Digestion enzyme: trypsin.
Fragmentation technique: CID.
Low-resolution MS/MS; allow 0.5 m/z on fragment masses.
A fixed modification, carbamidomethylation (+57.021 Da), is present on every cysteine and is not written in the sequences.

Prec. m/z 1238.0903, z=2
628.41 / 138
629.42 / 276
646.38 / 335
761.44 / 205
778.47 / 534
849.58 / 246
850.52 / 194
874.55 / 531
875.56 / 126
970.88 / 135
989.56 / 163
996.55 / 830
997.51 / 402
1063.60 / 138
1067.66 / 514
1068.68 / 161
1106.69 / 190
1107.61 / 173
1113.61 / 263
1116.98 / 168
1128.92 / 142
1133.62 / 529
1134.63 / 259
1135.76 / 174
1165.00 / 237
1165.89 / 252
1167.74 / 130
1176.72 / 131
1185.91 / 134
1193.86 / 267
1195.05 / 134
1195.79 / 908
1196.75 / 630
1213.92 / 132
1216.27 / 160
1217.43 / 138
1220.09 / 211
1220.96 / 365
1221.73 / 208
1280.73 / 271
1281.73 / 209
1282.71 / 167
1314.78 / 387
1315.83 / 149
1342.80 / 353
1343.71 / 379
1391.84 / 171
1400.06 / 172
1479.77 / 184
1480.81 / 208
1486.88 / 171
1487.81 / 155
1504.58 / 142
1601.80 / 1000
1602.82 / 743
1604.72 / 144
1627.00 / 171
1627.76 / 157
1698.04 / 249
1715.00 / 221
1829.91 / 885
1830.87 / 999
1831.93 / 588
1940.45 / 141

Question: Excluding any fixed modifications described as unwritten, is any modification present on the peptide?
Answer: No modifications to list.

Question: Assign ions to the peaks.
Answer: 646.38 y6; 874.55 y8; 989.56 y9; 1133.62 y11; 1280.73 y12; 1479.77 y14; 1627.00 y15; 1698.04 y16; 778.47 b6; 996.55 b8; 1067.66 b9; 1195.79 b10; 1342.80 b11; 1486.88 b13; 1601.80 b14; 1715.00 b15; 1829.91 b16; 628.41 y6-18; 629.42 y6-17; 1167.74 a10; 761.44 y7 or b6-17; 849.58 b7 or y16^2; 875.56 y8 isotope; 997.51 b8 isotope; 1068.68 b9 isotope; 1134.63 y11 isotope; 1196.75 b10 isotope; 1281.73 y12 isotope; 1480.81 y14 isotope; 1487.81 b13 isotope; 1602.82 b14 isotope; 1830.87 b16 isotope

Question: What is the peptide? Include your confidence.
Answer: SYRELEAFAQFGSDLDQATQAK
Estimated confidence: 99%

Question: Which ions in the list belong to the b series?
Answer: b6, b8, b9, b10, b11, b13, b14, b15 and b16.

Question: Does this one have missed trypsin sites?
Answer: 1 in total, after R3.

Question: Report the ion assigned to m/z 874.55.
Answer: What appears at m/z 874.55 is y8, namely the last 8 residues (LDQATQAK), charge 1+.